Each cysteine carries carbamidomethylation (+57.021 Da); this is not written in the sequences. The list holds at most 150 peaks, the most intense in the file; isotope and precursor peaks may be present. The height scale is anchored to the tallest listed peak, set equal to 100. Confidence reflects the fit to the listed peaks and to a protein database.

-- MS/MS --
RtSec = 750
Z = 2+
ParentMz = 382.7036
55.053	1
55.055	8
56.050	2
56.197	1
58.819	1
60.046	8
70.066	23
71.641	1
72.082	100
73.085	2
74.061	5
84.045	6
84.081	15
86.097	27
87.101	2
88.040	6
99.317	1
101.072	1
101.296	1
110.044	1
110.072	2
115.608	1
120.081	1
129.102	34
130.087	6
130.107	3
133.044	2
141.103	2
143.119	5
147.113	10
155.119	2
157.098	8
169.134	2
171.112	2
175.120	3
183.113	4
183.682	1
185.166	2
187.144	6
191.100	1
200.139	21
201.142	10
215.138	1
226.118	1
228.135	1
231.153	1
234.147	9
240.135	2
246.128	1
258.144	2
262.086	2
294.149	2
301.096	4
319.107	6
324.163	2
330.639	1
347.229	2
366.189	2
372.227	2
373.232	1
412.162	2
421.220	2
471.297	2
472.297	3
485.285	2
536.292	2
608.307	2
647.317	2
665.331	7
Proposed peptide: VGTCLSK [firm, 99%]
Calculated mass: 763.3898 Da | Share of listed intensity explained: 64% | Bond coverage: 6 of 6 | Protein match: Ig-like domain-containing protein (AGER, A0ABI8A6S2) | Neutral mass: 763.393 Da | Order not fixed by the main ion series: none
Peak identities: {"60.046": "Imm-S", "72.082": "Imm-V", "73.085": "Imm-V iso1", "74.061": "Imm-T", "84.081": "Imm-K-17", "86.097": "Imm-L/I", "87.101": "Imm-L/I iso1", "129.102": "a2", "130.087": "y1-17", "130.107": "a2 iso1", "133.044": "Imm-C(cam)", "147.113": "y1", "157.098": "b2", "234.147": "y2", "240.135": "b3-18", "258.144": "b3", "262.086": "internal TC", "301.096": "internal GTC-18", "319.107": "internal GTC", "324.163": "y6-18^2", "347.229": "y3", "608.307": "y5", "647.317": "y6-18", "665.331": "y6"}

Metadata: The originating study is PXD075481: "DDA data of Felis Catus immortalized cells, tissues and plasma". The specimen is from Felis catus. Resource study building a PeptideAtlas of the domestic cat proteome from immortalized feline cell lines, several tissues and serum using DDA proteomics. Tissues come from a single healthy cat, acquired as technical replicate runs; the aim is identification coverage, not comparison between groups. Protease: trypsin. The peptide ions were fragmented by HCD; the mass spectrometer was Q Exactive HF.